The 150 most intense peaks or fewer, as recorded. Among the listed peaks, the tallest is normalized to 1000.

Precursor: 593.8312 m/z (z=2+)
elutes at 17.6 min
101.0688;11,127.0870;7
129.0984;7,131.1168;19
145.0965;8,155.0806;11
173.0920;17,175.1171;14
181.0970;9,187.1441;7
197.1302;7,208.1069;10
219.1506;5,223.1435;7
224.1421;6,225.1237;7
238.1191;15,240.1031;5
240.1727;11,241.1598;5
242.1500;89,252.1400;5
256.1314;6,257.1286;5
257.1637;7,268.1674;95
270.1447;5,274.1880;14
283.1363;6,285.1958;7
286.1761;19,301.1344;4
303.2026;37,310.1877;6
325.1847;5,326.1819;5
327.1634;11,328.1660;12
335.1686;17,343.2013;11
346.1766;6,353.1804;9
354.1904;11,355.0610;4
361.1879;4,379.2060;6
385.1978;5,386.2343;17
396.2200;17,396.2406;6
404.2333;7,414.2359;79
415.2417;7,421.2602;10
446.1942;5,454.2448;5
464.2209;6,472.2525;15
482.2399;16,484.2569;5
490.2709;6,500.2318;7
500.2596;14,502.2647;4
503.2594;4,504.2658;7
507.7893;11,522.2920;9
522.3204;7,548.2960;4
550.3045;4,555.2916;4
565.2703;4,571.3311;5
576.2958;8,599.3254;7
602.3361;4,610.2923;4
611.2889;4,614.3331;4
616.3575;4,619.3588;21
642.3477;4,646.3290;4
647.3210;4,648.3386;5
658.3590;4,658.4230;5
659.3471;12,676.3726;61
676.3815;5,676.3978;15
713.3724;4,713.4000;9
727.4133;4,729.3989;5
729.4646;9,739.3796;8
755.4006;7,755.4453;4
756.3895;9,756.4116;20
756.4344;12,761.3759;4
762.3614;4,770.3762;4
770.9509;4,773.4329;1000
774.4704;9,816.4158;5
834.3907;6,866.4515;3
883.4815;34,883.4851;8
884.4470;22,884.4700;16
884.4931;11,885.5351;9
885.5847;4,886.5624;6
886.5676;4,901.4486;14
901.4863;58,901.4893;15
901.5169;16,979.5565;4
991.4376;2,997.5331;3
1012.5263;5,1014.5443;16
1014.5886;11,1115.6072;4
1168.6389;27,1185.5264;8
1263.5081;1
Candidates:
1) ATLQPGPTFVR [very high]
Elemental formula: C54H87N15O15 | Error: -2.3 ppm | Cleavages seen: 9 of 10 | Order not fixed by the main ion series: P7-T8
What each peak is: y7+ = 773.4329, b3-H2O+ = 268.1674, LQ internal = 242.1500, b4+ = 414.2359, y6+ = 676.3726, y8-H2O+ = 883.4815, y5+ = 619.3588, y7-NH3+ = 756.4116, b3+ = 286.1761, b2+ = 173.0920, b4-H2O+ = 396.2200, a4+ = 386.2343, y8-NH3+ = 884.4700, GPT-H2O internal = 238.1191, y8+ = 901.4893, y1+ = 175.1171, y2+ = 274.1880, PTF-H2O internal = 328.1660, y6-NH3+ = 659.3471, b2-H2O+ = 155.0806, y9+ = 1014.5886, imm. Q = 101.0688, TLQ internal = 343.2013, y9++ = 507.7893, y3+ = 421.2602, PGPT internal = 353.1804, a2+ = 145.0965, PGPTFV internal = 599.3254, y3-NH3+ = 404.2333, y2-NH3+ = 257.1637, b4+ isotope = 415.2417, GPT internal = 256.1314, y5++ = 310.1877, QPG internal = 283.1363, PTF internal = 346.1766, b7-NH3+ = 648.3386, TLQ-H2O internal = 325.1847, y5-NH3+ = 602.3361, b6-H2O+ = 550.3045, y6-H2O+ = 658.3590, y10+ = 1115.6072, y9-NH3+ = 997.5331

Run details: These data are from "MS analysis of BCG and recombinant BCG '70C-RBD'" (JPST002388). Sample conditions: organism: Mycobacterium bovis BCG; medium: Sauton medium; extract: SDS-PAGE gel band, in-gel trypsin digest. Proteolytic enzyme: trypsin. These spectra were measured on TripleTOF 5600.